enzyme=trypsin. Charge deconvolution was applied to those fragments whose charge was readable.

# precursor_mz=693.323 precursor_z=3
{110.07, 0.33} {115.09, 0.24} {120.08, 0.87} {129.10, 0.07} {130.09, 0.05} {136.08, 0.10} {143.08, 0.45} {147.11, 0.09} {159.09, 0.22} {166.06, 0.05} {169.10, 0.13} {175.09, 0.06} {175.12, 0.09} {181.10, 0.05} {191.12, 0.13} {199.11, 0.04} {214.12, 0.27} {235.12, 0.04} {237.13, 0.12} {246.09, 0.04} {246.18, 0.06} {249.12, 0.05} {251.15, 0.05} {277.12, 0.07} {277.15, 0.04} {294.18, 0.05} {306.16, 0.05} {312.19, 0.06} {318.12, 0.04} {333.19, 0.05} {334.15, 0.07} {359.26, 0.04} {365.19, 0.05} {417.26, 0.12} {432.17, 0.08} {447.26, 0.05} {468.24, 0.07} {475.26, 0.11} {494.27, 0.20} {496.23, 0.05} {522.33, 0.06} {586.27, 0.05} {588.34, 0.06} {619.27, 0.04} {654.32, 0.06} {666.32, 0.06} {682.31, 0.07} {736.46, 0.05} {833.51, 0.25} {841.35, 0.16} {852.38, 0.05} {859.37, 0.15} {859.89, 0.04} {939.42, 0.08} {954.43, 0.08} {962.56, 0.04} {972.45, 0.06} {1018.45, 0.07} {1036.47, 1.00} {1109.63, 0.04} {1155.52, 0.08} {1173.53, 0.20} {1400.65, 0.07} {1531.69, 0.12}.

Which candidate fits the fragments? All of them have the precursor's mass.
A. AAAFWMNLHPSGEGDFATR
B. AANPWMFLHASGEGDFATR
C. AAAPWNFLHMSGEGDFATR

A; AAAFWMNLHPSGEGDFATR. Matched b and y ions: 11 for A, 6 for B and 7 for C.

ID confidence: very strong, 99%
Peaks accounted for:
110.07  H immonium
115.09  a2
120.08  F immonium
143.08  b2
159.09  W immonium
175.12  y1
214.12  b3
235.12  internal HP
246.09  internal MN
251.15  internal LH
306.16  internal FW-CO
318.12  internal WM
334.15  internal FW
365.19  internal NLH
432.17  internal WMN
494.27  y4
496.23  internal MNLH
666.32  y6
852.38  y8
939.42  y9
1018.45  y10-H2O
1036.47  y10
1155.52  y11-H2O
1173.53  y11
1400.65  y13
1531.69  y14